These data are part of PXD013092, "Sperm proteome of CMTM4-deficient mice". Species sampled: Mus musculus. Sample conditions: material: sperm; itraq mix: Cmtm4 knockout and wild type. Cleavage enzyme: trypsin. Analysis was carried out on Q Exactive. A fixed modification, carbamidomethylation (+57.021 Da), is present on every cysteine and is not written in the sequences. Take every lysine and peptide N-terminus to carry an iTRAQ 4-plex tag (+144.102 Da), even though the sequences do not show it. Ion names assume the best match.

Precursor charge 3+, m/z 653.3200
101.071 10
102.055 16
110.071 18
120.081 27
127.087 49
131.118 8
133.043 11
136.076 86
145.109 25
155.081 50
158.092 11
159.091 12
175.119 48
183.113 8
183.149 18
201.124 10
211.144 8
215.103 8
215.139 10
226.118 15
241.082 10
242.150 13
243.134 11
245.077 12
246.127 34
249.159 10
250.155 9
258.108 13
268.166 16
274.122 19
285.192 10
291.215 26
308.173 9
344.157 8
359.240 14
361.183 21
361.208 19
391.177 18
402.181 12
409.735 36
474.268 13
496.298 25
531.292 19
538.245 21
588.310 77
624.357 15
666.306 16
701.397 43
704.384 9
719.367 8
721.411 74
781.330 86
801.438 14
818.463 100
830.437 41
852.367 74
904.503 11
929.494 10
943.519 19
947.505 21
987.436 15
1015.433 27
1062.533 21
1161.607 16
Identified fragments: 175.119 [y1], 361.183 [y3], 474.268 [y4], 531.292 [y5], 588.310 [y6], 701.397 [y7], 830.437 [y8], 943.519 [y9], 391.177 [b2], 538.245 [b3], 666.306 [b4], 781.330 [b5], 852.367 [b6], 1015.433 [b7], 158.092 [y1-NH3], 344.157 [y3-NH3], 987.436 [a7], 215.139 [int(IE-CO)], 243.134 [int(IE)], 101.071 [Q immonium], 102.055 [E immonium], 120.081 [F immonium], 136.076 [Y immonium], 145.109 [tag ion]
Proposed peptides: {"MDFQN[+0.9840]AYIELGGLGER": 0.99}
Mods: deamidation on N5 | Precursor mass error: +0.4 ppm | Intensity explained: 48% | Bonds covered: 13 of 15 | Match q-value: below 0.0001 | Protein: Sodium/potassium-transporting ATPase subunit alpha-4 (Atp1a4, Q9WV27) | Location: 546-561 | Species: Mus musculus | Observed mass: 1956.938 Da | Residues whose order the peaks leave open: M1-D2, G14-E15